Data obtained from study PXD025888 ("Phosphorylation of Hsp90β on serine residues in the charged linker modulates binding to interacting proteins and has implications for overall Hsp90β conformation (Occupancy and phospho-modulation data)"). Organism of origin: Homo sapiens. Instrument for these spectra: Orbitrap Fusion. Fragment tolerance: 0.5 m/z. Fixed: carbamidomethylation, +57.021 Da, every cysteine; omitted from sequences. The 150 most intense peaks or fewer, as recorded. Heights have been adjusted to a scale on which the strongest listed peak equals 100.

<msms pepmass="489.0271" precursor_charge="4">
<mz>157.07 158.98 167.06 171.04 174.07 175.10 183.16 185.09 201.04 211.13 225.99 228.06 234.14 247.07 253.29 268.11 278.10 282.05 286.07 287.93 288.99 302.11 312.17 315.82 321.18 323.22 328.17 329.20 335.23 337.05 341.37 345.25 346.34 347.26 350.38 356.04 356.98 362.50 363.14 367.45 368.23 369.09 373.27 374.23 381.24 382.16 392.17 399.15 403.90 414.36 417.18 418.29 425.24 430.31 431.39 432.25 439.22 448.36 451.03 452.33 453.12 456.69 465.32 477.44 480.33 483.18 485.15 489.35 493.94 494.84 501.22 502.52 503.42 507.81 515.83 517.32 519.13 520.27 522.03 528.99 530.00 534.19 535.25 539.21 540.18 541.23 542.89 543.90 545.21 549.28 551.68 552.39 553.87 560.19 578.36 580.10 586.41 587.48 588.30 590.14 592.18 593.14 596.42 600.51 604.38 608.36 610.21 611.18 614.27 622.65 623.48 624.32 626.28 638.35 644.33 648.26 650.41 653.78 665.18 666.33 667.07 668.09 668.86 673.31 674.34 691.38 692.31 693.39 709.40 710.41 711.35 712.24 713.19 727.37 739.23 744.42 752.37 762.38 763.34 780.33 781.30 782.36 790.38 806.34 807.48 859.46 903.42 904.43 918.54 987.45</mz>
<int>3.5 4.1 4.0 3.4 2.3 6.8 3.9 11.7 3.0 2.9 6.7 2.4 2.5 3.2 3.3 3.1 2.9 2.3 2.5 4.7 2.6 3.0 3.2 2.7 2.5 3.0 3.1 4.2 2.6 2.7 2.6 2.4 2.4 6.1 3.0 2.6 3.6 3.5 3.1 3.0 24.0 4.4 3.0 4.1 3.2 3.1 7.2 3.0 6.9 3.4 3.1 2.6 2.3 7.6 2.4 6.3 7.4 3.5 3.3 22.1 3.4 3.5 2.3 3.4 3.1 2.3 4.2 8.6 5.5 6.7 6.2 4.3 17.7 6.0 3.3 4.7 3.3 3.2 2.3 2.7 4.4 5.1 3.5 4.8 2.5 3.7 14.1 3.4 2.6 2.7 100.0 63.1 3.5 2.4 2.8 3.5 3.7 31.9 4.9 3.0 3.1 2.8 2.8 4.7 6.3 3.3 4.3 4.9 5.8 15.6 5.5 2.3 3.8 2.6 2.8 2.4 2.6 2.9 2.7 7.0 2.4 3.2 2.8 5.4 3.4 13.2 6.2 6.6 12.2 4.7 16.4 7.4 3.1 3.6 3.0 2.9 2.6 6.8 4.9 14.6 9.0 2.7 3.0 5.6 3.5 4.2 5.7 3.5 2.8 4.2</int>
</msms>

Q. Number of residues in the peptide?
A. The peptide has 18 residues.

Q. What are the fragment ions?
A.
- y1, 185.09
- y4, 501.22
- y6, 711.35
- y8^2, 503.42
- y9^2, 551.68
- y9^3, 368.23
- y10^2, 587.48
- y11^2, 622.65
- b2, 234.14
- b3, 347.26
- b4, 448.36
- b7, 709.40
- b8, 780.33
- y9-H2O^2, 542.89
- b7-H2O, 691.38
- b7 M+1, 710.41
- y6 M+1, 712.24
- b8 M+1, 781.30

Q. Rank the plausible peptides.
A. {"K(+8.01)PLTSSSAAPQR(+10.01)PISTQR(+10.01)": "99%"}